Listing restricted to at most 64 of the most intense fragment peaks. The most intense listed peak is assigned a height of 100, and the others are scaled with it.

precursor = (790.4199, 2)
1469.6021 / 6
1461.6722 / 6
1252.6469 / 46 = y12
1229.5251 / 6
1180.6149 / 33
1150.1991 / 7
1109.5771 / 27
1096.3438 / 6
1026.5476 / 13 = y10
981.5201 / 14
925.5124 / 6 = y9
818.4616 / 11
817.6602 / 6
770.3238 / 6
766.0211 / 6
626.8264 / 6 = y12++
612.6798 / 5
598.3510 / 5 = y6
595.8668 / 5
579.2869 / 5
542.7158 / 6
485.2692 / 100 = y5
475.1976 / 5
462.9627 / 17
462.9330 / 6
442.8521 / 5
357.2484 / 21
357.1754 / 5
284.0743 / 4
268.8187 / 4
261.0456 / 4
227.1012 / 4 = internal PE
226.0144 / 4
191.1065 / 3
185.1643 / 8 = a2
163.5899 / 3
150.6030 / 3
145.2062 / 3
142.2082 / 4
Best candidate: IVDPETNNVLPPGSK
Confidence in the match: 90%
Runners-up: nothing close
Mods: none
Molecular formula: C69H114N18O24
Precursor mass error: -0.1 ppm
Explained intensity: 44%
Cleavages seen: 5 of 14
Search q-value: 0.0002
Precursor neutral mass: 1578.825 Da

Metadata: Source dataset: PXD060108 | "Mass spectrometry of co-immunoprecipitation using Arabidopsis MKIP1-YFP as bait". Sample from Arabidopsis thaliana. The sample: strain: Col-0; extract: anti-YFP co-immunoprecipitate. Cleaved with trypsin. MS used: Q Exactive. Fragment peaks have been charge-reduced to 1+ wherever their charge could be determined.